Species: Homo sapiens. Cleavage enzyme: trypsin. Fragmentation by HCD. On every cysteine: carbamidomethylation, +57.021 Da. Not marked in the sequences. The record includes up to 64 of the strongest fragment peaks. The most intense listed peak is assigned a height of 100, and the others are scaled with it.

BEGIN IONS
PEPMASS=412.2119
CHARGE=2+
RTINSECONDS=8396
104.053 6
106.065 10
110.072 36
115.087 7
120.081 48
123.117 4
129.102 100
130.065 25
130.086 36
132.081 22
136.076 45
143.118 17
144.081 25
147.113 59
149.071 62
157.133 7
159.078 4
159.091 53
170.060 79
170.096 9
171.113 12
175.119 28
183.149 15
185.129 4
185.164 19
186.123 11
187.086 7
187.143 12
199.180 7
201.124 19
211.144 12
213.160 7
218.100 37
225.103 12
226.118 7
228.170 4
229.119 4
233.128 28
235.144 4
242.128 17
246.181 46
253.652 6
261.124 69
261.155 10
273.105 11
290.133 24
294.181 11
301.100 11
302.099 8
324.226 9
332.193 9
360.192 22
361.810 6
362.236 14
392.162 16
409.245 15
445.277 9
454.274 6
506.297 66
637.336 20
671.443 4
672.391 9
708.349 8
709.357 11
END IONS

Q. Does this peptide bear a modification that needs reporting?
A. No, none.

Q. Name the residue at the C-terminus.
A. Lysine (K).

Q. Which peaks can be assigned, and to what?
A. y1+ 147.113, y2+ 246.181, y3+ 409.245, y4+ 506.297, y4++ 253.652, y5+ 637.336, y1-H2O+ 129.102, y1-NH3+ 130.086, y2-H2O+ 228.170, a2+ 290.133, int(PYV) 360.192, int(MPY) 392.162, imm M 104.053, imm Y 136.076, imm W 159.091

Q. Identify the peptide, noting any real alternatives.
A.
1. WMPYVK | 0.99

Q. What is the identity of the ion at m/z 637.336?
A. m/z 637.336 is labelled y5+, which refers to the last 5 residues (MPYVK), charge 1+.